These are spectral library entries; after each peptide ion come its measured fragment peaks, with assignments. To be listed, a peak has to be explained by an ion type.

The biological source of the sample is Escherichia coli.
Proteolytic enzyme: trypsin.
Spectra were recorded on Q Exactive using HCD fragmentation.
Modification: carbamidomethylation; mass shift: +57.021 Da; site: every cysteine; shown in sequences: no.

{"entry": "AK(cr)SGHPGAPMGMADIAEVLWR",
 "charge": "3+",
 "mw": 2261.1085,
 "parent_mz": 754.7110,
 "x": [773.432, 1001.543, 110.072, 702.395, 175.119, 159.092, 104.053, 1059.505, 1072.581, 573.352, 886.517, 530.256, 549.279, 268.166, 361.198, 474.283, 1260.641, 688.805, 102.055, 387.699, 300.154, 226.119, 1376.610, 603.224, 189.069, 201.088, 344.172, 595.777, 436.227],
 "h": [1.00, 0.51, 0.46, 0.44, 0.44, 0.34, 0.34, 0.33, 0.32, 0.32, 0.30, 0.26, 0.25, 0.23, 0.22, 0.20, 0.16, 0.16, 0.15, 0.15, 0.13, 0.12, 0.12, 0.10, 0.10, 0.10, 0.10, 0.10, 0.08],
 "assignment": ["y6", "y8", "immonium H", "y5", "y1", "immonium W", "immonium M", "b11", "y9", "y4", "y7", "b11 2+", "b5", "b2", "y2", "y3", "y11", "b14 2+", "immonium E", "b8 2+", "int(ADI)", "int(PGA)", "b14", "int(PMGMAD)", "int(MG)", "int(AE)", "y2-NH3", "b12 2+", "b9 2+"]}
Match probability: 99%

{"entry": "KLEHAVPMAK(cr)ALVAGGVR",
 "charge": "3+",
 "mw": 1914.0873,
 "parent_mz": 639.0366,
 "x": [742.459, 459.268, 671.420, 558.337, 388.230, 678.394, 587.327, 623.347, 268.165, 622.846, 1009.616, 977.530, 938.580, 201.106, 175.119, 579.324, 567.295, 496.261, 110.072, 229.101, 906.484, 300.138, 1245.675, 381.247, 185.129, 339.201, 371.203, 660.379, 157.134, 442.243, 1173.638, 257.161, 290.162, 267.109, 508.289, 1244.669, 619.354, 209.105, 274.189],
 "h": [1.00, 0.98, 0.97, 0.97, 0.62, 0.57, 0.35, 0.29, 0.25, 0.24, 0.22, 0.22, 0.19, 0.19, 0.15, 0.15, 0.15, 0.14, 0.11, 0.09, 0.06, 0.05, 0.05, 0.05, 0.05, 0.05, 0.05, 0.04, 0.04, 0.04, 0.04, 0.04, 0.04, 0.04, 0.04, 0.04, 0.04, 0.03, 0.03],
 "assignment": ["y8", "y5", "y7", "y6", "y4", "b6", "b10 2+", "b11 2+ isotope", "int(AK(cr))", "b11 2+", "y10", "b9", "y9", "int(PM-CO)", "y1", "b5", "int(PMAK(cr)A)", "int(PMAK(cr))", "immonium H", "int(PM)", "b8", "int(PMA)", "b11 isotope", "int(K(cr)AL)", "int(AL)", "int(AK(cr)A)", "y4-NH3", "b6-H2O", "int(AL-CO)", "y5-NH3", "b10", "y2-NH3", "b5 2+", "int(EH)", "b4", "b11", "y12 2+", "int(HA)", "y2"]}
Match probability: 99%

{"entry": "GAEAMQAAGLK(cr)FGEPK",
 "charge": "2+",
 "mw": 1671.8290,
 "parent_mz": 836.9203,
 "x": [244.166, 120.081, 129.066, 258.109, 329.145, 1085.599, 943.519, 577.298, 1014.568, 101.071, 430.229, 1196.630, 773.418, 147.113, 460.186, 129.102, 311.135, 226.155, 367.234, 104.053, 355.198, 130.086],
 "h": [1.00, 0.83, 0.77, 0.68, 0.66, 0.62, 0.58, 0.54, 0.49, 0.36, 0.35, 0.29, 0.27, 0.23, 0.23, 0.23, 0.20, 0.12, 0.11, 0.11, 0.09, 0.09],
 "assignment": ["y2", "immonium F", "b2", "b3", "b4", "y10", "y8", "y5", "y9", "a2", "y4", "y11-NH3", "y6", "y1", "b5", "y1-H2O", "b4-H2O", "y2-H2O", "int(GLK(cr))", "immonium M", "y3-H2O", "y1-NH3"]}
Match probability: 99%

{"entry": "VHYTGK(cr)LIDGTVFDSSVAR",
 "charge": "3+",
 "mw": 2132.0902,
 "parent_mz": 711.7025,
 "x": [781.384, 519.289, 754.388, 867.473, 634.316, 1153.551, 880.452, 237.135, 120.081, 377.698, 1038.523, 400.198, 175.119, 1135.535, 1235.642, 256.092, 980.556, 110.072, 839.477, 432.257, 136.076, 726.394, 1020.516, 246.156, 434.240, 274.103, 345.223, 501.248, 342.202, 173.128, 201.124, 355.198, 263.103, 558.263, 229.118, 1248.617, 235.108, 254.150],
 "h": [1.00, 0.55, 0.51, 0.51, 0.42, 0.26, 0.23, 0.23, 0.22, 0.19, 0.18, 0.17, 0.17, 0.14, 0.12, 0.11, 0.11, 0.10, 0.08, 0.08, 0.07, 0.06, 0.06, 0.05, 0.05, 0.05, 0.05, 0.05, 0.04, 0.04, 0.04, 0.04, 0.04, 0.04, 0.04, 0.04, 0.03, 0.03],
 "assignment": ["y7", "y5", "b6", "b7", "y6", "y11", "y8", "b2", "immonium F", "b6 2+", "y10", "b3", "y1", "y11-H2O", "b11-H2O", "int(DGT-H2O)", "b8", "immonium H", "a7", "y4", "immonium Y", "a6", "y10-H2O", "y2", "b7 2+", "int(DGT)", "y3", "b4", "int(LID)", "int(TV-CO)", "int(TV)", "int(TGK(cr))", "int(FD)", "b5", "int(ID)", "y12-H2O", "int(FD-CO)", "int(GK(cr))"]}
Match probability: 99%